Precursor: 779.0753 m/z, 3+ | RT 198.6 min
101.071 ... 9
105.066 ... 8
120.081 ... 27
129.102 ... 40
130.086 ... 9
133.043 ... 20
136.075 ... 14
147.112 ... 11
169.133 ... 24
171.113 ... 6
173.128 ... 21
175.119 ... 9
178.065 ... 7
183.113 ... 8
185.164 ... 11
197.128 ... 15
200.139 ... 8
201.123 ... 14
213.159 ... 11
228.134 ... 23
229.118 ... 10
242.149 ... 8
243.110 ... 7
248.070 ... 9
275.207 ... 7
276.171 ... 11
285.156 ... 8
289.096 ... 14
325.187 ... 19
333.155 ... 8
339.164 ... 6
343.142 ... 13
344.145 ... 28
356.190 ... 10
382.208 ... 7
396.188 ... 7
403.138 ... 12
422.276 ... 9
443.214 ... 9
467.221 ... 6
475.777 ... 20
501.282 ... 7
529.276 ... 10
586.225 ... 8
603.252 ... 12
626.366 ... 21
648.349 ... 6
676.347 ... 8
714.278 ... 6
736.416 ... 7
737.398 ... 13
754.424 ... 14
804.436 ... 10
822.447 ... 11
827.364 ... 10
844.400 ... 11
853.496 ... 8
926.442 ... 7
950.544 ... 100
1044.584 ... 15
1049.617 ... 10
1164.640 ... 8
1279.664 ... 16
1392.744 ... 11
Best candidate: LSC(cam)QNLGAVLDDVPVQGFFKK 0.99
Modifications: carbamidomethylation on C3 | Elemental formula: C105H167N27O31S | Calculated monoisotopic mass: 2334.2042 Da | From protein: Protein RRP5 homolog (PDCD11, Q14690) | Neutral mass: 2334.204 Da
Labelled peaks: 101.071 [immonium Q]; 120.081 [immonium F]; 129.102 [y(1)-H2O+]; 130.086 [y(1)-NH3+]; 133.043 [immonium C(cam)]; 147.112 [y(1)+]; 169.133 [int. VP-CO]; 171.113 [int. LG]; 173.128 [a(2)+]; 183.113 [b(2)-H2O+]; 185.164 [int. VL-CO]; 197.128 [int. VP]; 200.139 [int. NL-CO]; 201.123 [b(2)+]; 213.159 [int. VL]; 228.134 [int. NL]; 229.118 [int. LD]; 242.149 [int. LGA]; 243.110 [int. QN]; 248.070 [int. SC(cam)]; 275.207 [y(2)+]; 276.171 [int. FK]; 285.156 [int. NLG]; 289.096 [int. C(cam)Q]; 325.187 [int. PVQ]; 333.155 [a(3)+]; 343.142 [b(3)-H2O+]; 344.145 [int. LDD]; 356.190 [int. QNL]; 382.208 [int. PVQG]; 403.138 [int. C(cam)QN]; 422.276 [y(3)+]; 443.214 [int. VLDD]; 475.777 [y(8)++]; 529.276 [int. PVQGF]; 586.225 [b(5)-NH3+]; 603.252 [b(5)+]; 626.366 [y(5)+]; 676.347 [int. PVQGFF]; 737.398 [y(6)-NH3+]; 754.424 [y(6)+]; 827.364 [b(8)-NH3+]; 844.400 [b(8)+]; 853.496 [y(7)+]; 926.442 [b(9)-NH3+]; 950.544 [y(8)+]; 1049.617 [y(9)+]; 1164.640 [y(10)+]; 1279.664 [y(11)+]; 1392.744 [y(12)+]

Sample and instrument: Material from Homo sapiens was analysed. Experimental condition: material: peripheral blood mononuclear cells; treatment: untreated control; extract: nuclear proteins; method: Q Exactive LC-MS/MS. Digestion: trypsin. Fragmentation type: HCD.